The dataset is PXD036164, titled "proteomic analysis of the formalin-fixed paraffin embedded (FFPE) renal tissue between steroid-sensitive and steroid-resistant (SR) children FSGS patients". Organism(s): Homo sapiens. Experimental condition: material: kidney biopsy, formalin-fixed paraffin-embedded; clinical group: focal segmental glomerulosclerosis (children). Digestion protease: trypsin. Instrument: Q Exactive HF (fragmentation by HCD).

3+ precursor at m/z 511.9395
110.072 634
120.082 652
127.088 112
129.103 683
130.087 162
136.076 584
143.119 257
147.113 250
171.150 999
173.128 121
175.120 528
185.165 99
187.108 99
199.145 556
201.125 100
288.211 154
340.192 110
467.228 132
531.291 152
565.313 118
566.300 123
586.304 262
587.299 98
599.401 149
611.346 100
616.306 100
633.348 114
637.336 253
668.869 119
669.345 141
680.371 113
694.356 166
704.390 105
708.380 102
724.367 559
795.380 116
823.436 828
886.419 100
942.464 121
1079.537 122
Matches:
- QVGSISMDLQLTNK, low
Neutral mass: 1532.797 Da
Assigned peaks:
- 129.103: y1-H2O
- 130.087: y1-NH3
- 147.113: y1
- 694.356: y13-H2O 2+